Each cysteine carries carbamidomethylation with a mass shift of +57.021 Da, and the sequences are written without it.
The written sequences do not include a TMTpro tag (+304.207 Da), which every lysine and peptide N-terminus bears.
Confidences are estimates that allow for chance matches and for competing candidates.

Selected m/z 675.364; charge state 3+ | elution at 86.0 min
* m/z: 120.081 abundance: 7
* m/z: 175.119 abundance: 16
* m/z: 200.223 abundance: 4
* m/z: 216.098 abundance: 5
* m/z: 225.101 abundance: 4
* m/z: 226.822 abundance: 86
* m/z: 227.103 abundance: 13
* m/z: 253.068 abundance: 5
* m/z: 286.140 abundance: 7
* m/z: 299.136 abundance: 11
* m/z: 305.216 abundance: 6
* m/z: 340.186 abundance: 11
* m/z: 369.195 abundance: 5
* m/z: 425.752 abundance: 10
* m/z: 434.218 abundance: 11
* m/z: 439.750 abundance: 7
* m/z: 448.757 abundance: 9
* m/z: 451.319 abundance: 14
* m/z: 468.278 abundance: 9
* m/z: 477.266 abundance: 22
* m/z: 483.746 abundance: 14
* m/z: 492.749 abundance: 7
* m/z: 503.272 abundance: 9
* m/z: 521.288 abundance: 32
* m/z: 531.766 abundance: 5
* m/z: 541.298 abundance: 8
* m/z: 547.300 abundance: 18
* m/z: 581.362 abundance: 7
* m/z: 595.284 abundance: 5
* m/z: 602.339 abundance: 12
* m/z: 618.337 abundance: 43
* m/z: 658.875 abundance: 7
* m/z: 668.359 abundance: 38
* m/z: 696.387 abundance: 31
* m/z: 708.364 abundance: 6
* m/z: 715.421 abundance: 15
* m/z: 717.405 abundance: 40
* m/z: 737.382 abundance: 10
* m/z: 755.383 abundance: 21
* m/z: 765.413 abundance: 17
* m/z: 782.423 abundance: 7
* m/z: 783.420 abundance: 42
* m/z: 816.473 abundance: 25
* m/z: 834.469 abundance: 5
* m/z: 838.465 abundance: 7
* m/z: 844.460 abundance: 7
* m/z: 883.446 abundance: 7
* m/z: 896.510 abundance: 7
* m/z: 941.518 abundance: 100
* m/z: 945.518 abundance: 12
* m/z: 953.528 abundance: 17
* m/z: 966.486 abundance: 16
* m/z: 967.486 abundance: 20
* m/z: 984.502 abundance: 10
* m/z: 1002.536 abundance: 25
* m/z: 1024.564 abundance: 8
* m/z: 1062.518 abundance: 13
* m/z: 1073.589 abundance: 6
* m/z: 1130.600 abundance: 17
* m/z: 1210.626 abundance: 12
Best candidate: SEFSQTVPELVAWAR (confidence 0.99)
Elemental formula: C86[13C]7H143N21[15N]2O27 | Calculated mass: 2023.0699 Da | Matched intensity: 33% | Bond coverage: 11 of 14 | Precursor neutral mass: 2023.070 Da | Order taken from the database: S1-E2, A12-A14
Fragment annotation: 175.119: y1, 503.272: y4, 602.339: y5, 715.421: y6, 844.460: y7, 941.518: y8, 521.288: b2, 668.359: b3, 755.383: b4, 883.446: b5, 984.502: b6, 737.382: b4-H2O, 966.486: b6-H2O, 340.186: int. PEL, 120.081: Imm-F, 305.216: intact tag

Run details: Digestion enzyme: trypsin. The instrument used was Orbitrap Fusion Lumos.